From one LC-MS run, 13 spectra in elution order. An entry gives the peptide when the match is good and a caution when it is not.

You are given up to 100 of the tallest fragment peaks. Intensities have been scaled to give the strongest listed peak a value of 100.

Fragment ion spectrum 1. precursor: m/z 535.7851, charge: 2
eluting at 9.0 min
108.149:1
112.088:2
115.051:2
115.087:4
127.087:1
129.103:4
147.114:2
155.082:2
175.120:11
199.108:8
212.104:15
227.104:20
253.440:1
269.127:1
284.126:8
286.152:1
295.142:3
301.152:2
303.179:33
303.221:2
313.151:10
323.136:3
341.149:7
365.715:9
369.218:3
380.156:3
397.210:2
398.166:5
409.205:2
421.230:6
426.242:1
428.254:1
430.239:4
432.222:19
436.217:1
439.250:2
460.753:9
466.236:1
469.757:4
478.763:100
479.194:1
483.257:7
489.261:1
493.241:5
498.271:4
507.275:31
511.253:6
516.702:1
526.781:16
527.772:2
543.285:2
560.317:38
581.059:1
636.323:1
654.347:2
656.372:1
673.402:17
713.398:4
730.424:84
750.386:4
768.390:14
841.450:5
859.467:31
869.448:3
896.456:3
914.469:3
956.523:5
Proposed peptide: GGPEGLKEQR
Reliability: confident, 99%
Mass error: +3.8 ppm | Bonds covered: 9 of 9 | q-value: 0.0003 | Neutral mass: 1069.556 Da | Termini: one end was not made by the enzyme
Assignments:
ion	m/z
R-NH3 immonium	112.088
b2	115.051
internal-GP-CO	127.087
internal-GP	155.082
y1	175.120
internal-PE-CO	199.108
b3	212.104
internal-PE	227.104
internal-GPE	284.126
y2-NH3	286.152
y2	303.179
a4	313.151
b4-H2O	323.136
b4	341.149
y6²⁺	365.715
b5-H2O	380.156
internal-PEGL	397.210
b5	398.166
y7-H2O²⁺	421.230
internal-EGLK	428.254
y7²⁺	430.239
y3	432.222
y8-H2O²⁺	469.757
y8²⁺	478.763
a6	483.257
b6-H2O	493.241
y9-H2O²⁺	498.271
y9²⁺	507.275
b6	511.253
precursor-H2O²⁺	526.781
y4-NH3	543.285
y4	560.317
internal-PEGLKE	654.347
y5-NH3	656.372
y5	673.402
y6-NH3	713.398
y6	730.424
b8-H2O	750.386
b8	768.390
y7-H2O	841.450
y7	859.467
b9	896.456
y8	956.523

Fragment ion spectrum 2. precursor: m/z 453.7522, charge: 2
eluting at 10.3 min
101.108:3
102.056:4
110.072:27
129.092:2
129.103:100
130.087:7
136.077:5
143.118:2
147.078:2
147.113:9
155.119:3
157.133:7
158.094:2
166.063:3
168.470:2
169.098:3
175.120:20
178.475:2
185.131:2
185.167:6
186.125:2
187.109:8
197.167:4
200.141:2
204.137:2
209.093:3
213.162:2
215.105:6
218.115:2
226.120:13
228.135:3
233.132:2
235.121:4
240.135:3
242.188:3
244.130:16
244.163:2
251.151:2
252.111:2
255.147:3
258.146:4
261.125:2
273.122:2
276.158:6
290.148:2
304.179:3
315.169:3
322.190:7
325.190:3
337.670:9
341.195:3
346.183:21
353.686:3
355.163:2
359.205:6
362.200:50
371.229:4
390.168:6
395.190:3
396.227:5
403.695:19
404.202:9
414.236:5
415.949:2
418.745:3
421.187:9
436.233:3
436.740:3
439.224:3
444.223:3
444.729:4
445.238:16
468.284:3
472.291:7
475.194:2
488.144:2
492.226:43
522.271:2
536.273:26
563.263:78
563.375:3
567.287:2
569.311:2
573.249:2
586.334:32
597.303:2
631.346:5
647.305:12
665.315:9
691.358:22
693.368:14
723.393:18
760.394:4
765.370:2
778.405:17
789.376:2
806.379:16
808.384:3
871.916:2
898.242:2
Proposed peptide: KLEPYEK
Reliability: confident, 99%
Mass error: +4.4 ppm | Bonds covered: 6 of 6 | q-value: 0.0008 | Neutral mass: 905.490 Da | Termini: one end was not made by the enzyme
Assignments:
ion	m/z
a1	101.108
E immonium	102.056
y1-H2O	129.103
y1-NH3	130.087
Y immonium	136.077
y1	147.113
b2	242.188
y2-H2O	258.146
y2	276.158
b3	371.229
y3	439.224
precursor-NH3²⁺	445.238
b4	468.284
y4	536.273
b5	631.346
y5-H2O	647.305
y5	665.315
b6	760.394
y6	778.405

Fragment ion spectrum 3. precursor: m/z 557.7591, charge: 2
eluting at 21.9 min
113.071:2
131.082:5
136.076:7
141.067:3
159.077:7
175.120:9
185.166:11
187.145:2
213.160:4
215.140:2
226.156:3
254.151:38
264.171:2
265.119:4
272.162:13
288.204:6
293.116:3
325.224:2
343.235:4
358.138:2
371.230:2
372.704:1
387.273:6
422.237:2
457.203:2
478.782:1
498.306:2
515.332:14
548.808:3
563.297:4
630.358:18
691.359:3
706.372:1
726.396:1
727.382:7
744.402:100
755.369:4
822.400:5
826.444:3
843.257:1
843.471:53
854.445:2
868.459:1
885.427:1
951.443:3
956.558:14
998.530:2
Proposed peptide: YEMQGSMLR
Reliability: fairly confident, 90%
Mass error: +8.0 ppm | Bonds covered: 6 of 8 | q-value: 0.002 | Neutral mass: 1113.504 Da | Termini: one end was not made by the enzyme
Assignments:
ion	m/z
Y immonium	136.076
y1	175.120
a2	265.119
y2	288.204
b2	293.116
y5	563.297
y6	691.359
y7	822.400
y8	951.443

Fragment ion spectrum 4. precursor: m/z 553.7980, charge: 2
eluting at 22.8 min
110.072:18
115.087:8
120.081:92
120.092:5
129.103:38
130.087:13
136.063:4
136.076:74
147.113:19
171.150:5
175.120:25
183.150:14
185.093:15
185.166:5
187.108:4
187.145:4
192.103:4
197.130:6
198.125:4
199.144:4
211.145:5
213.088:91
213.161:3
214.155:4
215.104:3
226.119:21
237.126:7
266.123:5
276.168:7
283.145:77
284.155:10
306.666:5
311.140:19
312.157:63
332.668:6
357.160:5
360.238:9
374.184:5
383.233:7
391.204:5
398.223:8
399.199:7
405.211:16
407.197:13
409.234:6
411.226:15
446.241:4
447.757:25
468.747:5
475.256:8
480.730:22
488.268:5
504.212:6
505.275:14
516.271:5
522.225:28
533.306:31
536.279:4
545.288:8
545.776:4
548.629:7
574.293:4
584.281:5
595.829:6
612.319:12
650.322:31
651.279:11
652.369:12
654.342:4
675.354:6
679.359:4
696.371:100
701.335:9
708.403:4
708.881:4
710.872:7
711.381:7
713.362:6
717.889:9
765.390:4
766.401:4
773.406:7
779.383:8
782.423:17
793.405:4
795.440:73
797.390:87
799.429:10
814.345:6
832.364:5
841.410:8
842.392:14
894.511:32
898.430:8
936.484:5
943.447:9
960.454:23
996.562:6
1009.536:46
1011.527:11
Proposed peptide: PDVVYKTER
Reliability: confident, 99%
Mass error: +4.2 ppm | Bonds covered: 7 of 8 | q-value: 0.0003 | Neutral mass: 1105.581 Da | Termini: one end was not made by the enzyme
Assignments:
ion	m/z
Y immonium	136.076
internal-VV-CO	171.150
y1	175.120
a2	185.093
internal-DV-CO	187.108
internal-VV	199.144
b2	213.088
internal-DV	215.104
b3	312.157
a4	383.233
y6²⁺	398.223
y3	405.211
b4	411.226
y7²⁺	447.757
y8²⁺	505.275
y4	533.306
precursor-NH3²⁺	545.288
b5	574.293
y5	696.371
y6	795.440
y7	894.511
y8	1009.536

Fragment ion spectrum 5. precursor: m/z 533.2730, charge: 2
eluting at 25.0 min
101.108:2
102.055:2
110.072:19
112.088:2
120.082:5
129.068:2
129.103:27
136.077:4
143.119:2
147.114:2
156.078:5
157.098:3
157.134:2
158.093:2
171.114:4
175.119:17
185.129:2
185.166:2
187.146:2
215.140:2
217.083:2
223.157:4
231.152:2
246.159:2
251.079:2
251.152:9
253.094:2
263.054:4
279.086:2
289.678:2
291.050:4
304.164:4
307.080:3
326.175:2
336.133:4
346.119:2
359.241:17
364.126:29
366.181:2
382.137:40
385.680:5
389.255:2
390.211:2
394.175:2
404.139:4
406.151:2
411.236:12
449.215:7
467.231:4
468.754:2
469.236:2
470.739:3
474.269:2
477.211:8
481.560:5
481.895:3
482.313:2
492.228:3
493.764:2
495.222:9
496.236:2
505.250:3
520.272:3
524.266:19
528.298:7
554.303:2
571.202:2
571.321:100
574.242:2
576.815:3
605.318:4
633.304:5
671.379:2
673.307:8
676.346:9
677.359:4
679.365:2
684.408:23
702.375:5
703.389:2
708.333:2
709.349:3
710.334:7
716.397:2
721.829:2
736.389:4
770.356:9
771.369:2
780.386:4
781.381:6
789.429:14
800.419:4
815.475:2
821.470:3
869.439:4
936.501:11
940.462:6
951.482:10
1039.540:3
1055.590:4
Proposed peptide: EDHLPDLAR
Reliability: confident, 99%
Mass error: +6.0 ppm | Bonds covered: 8 of 8 | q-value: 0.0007 | Neutral mass: 1064.531 Da | Termini: one end was not made by the enzyme
Assignments:
ion	m/z
a1	102.055
H immonium	110.072
R-NH3 immonium	112.088
internal-LA-CO	157.134
y1-NH3	158.093
y1	175.119
internal-LA	185.129
a2	217.083
internal-HL-CO	223.157
y2	246.159
internal-HL	251.152
internal-DH	253.094
y3	359.241
b3-H2O	364.126
internal-DHL	366.181
b3	382.137
y7²⁺	411.236
y8²⁺	468.754
y4	474.269
b4-H2O	477.211
b4	495.222
precursor-H2O²⁺	524.266
y5	571.321
y6	684.408
y7	821.470
y8	936.501

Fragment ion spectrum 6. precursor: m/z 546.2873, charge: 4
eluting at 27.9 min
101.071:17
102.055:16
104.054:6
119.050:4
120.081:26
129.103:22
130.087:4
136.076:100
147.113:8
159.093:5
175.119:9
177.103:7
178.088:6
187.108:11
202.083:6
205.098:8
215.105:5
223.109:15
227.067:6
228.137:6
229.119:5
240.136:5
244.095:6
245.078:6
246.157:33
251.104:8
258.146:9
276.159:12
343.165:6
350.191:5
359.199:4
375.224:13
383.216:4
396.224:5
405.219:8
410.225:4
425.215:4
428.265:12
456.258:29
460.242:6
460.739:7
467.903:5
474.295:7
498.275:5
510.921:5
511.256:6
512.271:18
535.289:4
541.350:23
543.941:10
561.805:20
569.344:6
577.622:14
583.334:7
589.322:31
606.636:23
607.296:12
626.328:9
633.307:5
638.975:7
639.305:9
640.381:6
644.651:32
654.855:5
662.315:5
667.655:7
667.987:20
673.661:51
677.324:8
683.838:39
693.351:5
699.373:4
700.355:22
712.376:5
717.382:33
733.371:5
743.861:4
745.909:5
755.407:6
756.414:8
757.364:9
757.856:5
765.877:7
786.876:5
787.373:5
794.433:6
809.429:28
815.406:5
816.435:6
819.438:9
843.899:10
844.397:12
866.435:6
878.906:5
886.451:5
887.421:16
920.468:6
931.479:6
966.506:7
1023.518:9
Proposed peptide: KKYN(deam)GQVFGVEDVQDVVEK
Reliability: fairly confident, 85%
Other possibilities: something unlisted (doubtful, 15%)
Mass error: +11.3 ppm | Bonds covered: 14 of 18 | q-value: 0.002 | Neutral mass: 2181.120 Da
Assignments:
ion	m/z
Q immonium	101.071
E immonium	102.055
F immonium	120.081
b2²⁺	129.103
y1-NH3	130.087
Y immonium	136.076
y1	147.113
y2-H2O	258.146
y2	276.159
internal-DVQ	343.165
y6-H2O²⁺	350.191
y6²⁺	359.199
y3	375.224
b7²⁺	410.225
y4	474.295
b9²⁺	512.271
b4	535.289
b10²⁺	561.805
y5	589.322
b11²⁺	626.328
b12²⁺	683.838
y6-H2O	699.373
y6-NH3	700.355
y6	717.382
b13²⁺	733.371
y15-H2O²⁺	815.406
b7	819.438
y8	931.479
b8	966.506
b9	1023.518

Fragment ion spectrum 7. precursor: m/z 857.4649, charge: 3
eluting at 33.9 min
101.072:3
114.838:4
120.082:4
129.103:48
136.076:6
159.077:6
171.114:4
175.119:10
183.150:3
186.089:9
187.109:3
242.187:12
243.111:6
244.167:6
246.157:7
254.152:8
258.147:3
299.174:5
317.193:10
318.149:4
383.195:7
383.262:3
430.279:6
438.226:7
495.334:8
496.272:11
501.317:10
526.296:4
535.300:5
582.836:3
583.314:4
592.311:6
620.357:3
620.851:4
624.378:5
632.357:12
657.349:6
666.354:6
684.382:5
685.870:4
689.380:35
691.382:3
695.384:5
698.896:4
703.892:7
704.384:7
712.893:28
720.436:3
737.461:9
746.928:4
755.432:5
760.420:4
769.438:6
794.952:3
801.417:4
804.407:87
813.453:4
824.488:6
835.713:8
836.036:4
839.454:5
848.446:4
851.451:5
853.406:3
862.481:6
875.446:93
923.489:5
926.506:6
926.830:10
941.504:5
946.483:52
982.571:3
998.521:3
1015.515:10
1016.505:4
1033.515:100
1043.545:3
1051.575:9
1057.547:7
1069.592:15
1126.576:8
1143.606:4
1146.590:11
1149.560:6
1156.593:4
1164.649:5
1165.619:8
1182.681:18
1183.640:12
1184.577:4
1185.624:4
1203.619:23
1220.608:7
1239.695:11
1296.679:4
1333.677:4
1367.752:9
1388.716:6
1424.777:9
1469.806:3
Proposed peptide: KLPGVELSTGSLGQGLSAAN(deam)GMALAAR
Reliability: confident, 99%
Mass error: +7.6 ppm | Bonds covered: 22 of 26 | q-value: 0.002 | Neutral mass: 2569.373 Da
Assignments:
ion	m/z
Q immonium	101.072
internal-TG	159.077
internal-LG	171.114
y1	175.119
internal-GQ	186.089
b2	242.187
internal-GQG	243.111
y2	246.157
internal-PGV	254.152
internal-GSL	258.147
internal-LGQ	299.174
y3	317.193
internal-PGVE	383.195
y4	430.279
y9²⁺	438.226
b5	495.334
y5	501.317
b11-H2O²⁺	526.296
b11²⁺	535.300
b12-H2O²⁺	582.836
internal-PGVELS	583.314
b13²⁺	620.357
b6	624.378
y6	632.357
y14²⁺	666.354
b14²⁺	684.382
y7	689.380
b15-H2O²⁺	703.892
b15-NH3²⁺	704.384
b15²⁺	712.893
b7-NH3	720.436
b7	737.461
b16²⁺	769.438
y8	804.407
b8	824.488
b18-H2O²⁺	839.454
precursor-H2O³⁺	851.451
y9	875.446
b20²⁺	941.504
y10	946.483
b10	982.571
y11-H2O	1015.515
y11	1033.515
b11-H2O	1051.575
b11	1069.592
y12	1146.590
y25-NH3²⁺	1156.593
b12	1182.681
y13-H2O	1185.624
y13	1203.619
b13	1239.695
b14	1367.752
y15	1388.716
b15	1424.777

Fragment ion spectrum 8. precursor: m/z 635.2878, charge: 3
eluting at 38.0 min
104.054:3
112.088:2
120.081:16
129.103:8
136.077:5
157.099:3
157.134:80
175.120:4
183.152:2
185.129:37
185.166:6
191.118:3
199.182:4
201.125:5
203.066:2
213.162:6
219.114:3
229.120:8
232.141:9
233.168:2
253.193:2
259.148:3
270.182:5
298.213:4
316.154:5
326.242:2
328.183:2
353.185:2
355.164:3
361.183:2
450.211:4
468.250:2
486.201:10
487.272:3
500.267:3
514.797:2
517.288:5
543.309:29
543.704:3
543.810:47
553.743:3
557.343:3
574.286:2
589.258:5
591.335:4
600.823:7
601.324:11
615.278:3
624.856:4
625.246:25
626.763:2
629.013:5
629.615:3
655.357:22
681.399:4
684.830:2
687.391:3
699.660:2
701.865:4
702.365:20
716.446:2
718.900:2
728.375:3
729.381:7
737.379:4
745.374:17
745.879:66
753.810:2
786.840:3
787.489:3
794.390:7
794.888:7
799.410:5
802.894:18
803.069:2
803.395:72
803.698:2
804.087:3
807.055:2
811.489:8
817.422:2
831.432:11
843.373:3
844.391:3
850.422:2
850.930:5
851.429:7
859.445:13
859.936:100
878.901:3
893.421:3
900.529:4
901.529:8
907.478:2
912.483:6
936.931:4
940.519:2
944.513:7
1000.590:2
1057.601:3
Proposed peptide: unknown
Neutral mass: 1902.842 Da

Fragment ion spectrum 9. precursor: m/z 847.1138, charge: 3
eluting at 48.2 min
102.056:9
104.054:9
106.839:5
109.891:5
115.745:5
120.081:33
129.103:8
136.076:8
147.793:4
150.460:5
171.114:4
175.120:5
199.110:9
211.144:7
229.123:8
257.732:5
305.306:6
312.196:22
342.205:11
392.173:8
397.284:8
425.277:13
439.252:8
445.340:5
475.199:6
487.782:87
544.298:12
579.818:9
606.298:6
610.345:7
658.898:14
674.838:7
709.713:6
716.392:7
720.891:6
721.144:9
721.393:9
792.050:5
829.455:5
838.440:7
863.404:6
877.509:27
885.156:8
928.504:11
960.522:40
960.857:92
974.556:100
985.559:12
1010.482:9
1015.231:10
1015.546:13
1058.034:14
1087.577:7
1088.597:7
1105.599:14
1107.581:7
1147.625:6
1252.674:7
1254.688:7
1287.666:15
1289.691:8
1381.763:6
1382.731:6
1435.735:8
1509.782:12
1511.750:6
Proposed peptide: TPLLPMYTLGAEFMPPGIHAGGLR
Reliability: fairly confident, 90%
Mass error: +2.7 ppm | Bonds covered: 11 of 23 | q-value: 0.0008 | Neutral mass: 2538.320 Da | Termini: one end was not made by the enzyme
Assignments:
ion	m/z
E immonium	102.056
M immonium	104.054
F immonium	120.081
Y immonium	136.076
a2	171.114
y1	175.120
b2	199.110
internal-PL	211.144
b3	312.196
a4	397.284
b4	425.277
y9²⁺	439.252
y10²⁺	487.782
internal-PMYTL	606.298
y6	610.345
y9	877.509
y10	974.556
y20²⁺	1058.034
b10	1087.577
y11	1105.599
y12	1252.674
b12	1287.666
y14-NH3	1435.735
y15	1509.782

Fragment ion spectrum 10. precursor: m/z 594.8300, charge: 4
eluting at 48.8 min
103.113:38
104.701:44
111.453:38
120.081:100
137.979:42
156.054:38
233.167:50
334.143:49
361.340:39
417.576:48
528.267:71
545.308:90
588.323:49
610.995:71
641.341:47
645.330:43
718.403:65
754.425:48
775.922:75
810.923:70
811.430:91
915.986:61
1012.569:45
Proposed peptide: IFVANPLADFIYEKLISEHR via the M+1 peak
Reliability: tentative, 50%
Other possibilities: something unlisted (tentative, 50%)
Neutral mass: 2375.291 Da (M+1 peak)
Assignments:
ion	m/z
F immonium	120.081
a2	233.167
b5	545.308
y15³⁺	610.995
y5	641.341
y6	754.425
y13²⁺	810.923
b14²⁺	811.430
y15²⁺	915.986

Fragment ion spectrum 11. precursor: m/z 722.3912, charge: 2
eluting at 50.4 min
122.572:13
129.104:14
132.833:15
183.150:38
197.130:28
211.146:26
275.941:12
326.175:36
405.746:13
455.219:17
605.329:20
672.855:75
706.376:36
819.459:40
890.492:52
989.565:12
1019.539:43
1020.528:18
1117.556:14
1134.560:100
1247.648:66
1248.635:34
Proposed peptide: VPLDEALAM(ox)LWR(me)
Reliability: tentative, 55%
Other possibilities: VPLDEALAMLW(ox)R(me) (doubtful, 30%); something unlisted (doubtful, 15%)
Neutral mass: 1442.768 Da
Assignments for the leading candidate:
ion	m/z
internal-PL-CO	183.150
b2	197.130
internal-PL	211.146
internal-PLD	326.175
internal-PLDE	455.219
y11²⁺	672.855
y5	706.376
y6	819.459
y7	890.492
y8	1019.539
y9-NH3	1117.556
y9	1134.560
y10	1247.648

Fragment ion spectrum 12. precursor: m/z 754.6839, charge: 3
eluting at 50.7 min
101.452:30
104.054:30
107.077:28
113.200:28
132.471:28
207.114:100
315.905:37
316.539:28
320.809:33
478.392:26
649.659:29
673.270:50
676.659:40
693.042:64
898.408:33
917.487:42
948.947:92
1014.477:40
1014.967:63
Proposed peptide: unidentified
Neutral mass: 2261.030 Da

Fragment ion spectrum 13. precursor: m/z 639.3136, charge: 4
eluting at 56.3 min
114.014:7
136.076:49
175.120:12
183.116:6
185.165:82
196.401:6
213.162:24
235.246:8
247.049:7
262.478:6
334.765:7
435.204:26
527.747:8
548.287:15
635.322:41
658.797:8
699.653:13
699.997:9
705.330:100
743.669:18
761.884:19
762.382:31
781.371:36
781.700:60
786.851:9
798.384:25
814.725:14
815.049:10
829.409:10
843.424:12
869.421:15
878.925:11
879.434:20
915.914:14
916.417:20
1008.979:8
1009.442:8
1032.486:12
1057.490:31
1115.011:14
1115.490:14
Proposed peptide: IVIDPSVGALGYGIEYAYSIMER, carrying a calcium ion in place of two protons (+37.947 Da) at an undetermined site
Reliability: fairly confident, 90%
Neutral mass: 2553.225 Da
Assignments:
ion	m/z
Y immonium	136.076
y1	175.120
a2	185.165
b2	213.162
y3	435.204
y4	548.287
y5	635.322
y6-NH3	781.371
y6	798.384
y7	869.421
y16²⁺	915.914
y16²⁺+i	916.417
y18²⁺	1008.979
y8	1032.486
y19²⁺	1057.490
y20²⁺	1115.011

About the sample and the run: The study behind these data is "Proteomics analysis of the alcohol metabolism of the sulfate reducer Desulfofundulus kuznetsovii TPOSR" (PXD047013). Sample source (organism): Desulfofundulus sp. TPOSR. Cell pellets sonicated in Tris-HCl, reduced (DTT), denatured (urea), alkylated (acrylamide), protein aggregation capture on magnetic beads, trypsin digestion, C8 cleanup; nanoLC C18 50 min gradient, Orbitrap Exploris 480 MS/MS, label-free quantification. Recorded for this sample: strain: TPOSR (DSM 110707); genome: GCF_011393055.1; material: cells; treatment: lactate (20 mM) as electron donor; time: mid-exponential phase. Digested with trypsin. These are HCD spectra acquired on Orbitrap Exploris 480.